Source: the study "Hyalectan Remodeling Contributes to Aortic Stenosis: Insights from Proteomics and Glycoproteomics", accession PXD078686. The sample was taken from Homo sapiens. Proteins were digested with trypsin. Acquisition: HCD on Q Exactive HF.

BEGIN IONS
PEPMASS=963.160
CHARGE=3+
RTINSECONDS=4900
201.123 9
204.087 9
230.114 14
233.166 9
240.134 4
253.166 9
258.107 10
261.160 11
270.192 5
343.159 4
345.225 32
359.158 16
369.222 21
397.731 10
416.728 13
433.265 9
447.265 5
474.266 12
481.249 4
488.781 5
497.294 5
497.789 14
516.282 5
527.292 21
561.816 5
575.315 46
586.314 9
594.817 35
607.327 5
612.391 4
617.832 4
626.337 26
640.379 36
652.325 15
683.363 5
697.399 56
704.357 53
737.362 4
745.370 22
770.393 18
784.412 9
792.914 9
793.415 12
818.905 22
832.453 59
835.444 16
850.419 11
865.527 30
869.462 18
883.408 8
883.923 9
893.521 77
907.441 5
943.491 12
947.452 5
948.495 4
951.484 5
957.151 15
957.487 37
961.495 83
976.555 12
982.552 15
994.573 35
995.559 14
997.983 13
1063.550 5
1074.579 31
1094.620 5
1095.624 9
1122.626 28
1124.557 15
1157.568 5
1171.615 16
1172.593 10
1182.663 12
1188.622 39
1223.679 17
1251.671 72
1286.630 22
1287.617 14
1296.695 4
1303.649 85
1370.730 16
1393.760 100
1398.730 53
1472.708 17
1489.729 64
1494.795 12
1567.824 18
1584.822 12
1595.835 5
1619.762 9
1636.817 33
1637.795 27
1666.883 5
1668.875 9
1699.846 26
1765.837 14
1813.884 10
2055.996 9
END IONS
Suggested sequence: LREQLGPVTQEFWDNLEKETEGLR
P(correct): 99%
Modifications: none
Calculated mass: 2886.4512 Da
Cleavages seen: 19 of 23
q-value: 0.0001
Observed mass: 2886.458 Da
Order not fixed by the main ion series: L1-R2, E3-Q4, G22-R24
Fragment annotation: 201.123 = int(VT) | 230.114 = int(TQ) | 253.166 = b2-NH3 | 258.107 = int(EQ) | 270.192 = b2 | 343.159 = int(DNL) | 345.225 = y3 | 359.158 = int(TQE) | 397.731 = b7(2+) | 416.728 = y7(2+) | 447.265 = b8(2+) | 474.266 = y4 | 481.249 = y8(2+) | 488.781 = b9-H2O(2+) | 497.789 = b9(2+) | 527.292 = b4 | 561.816 = b10(2+) | 575.315 = y5 | 594.817 = y10(2+) | 617.832 = b11-NH3(2+) | 626.337 = b11(2+) | 640.379 = b5 | 652.325 = y11(2+) | 697.399 = b6 | 704.357 = y6 | 745.370 = y12(2+) | 792.914 = b13(2+) | 793.415 = b13(2+)+i | 818.905 = y13(2+) | 832.453 = y7 | 850.419 = b14(2+) | 865.527 = a8 | 893.521 = b8 | 907.441 = b15(2+) | 943.491 = y8-H2O | 947.452 = y15(2+) | 957.151 = p-H2O(3+) | 957.487 = p-NH3(3+) | 961.495 = y8 | 976.555 = b9-H2O | 994.573 = b9 | 997.983 = y16(2+) | 1074.579 = y9 | 1122.626 = b10 | 1124.557 = y19(2+) | 1188.622 = y10 | 1223.679 = a11 | 1251.671 = b11 | 1286.630 = y11-NH3 | 1303.649 = y11 | 1398.730 = b12 | 1472.708 = y12-NH3 | 1489.729 = y12 | 1584.822 = b13 | 1619.762 = y13-NH3 | 1636.817 = y13 | 1699.846 = b14 | 1765.837 = y14 | 1813.884 = b15 | 2055.996 = b17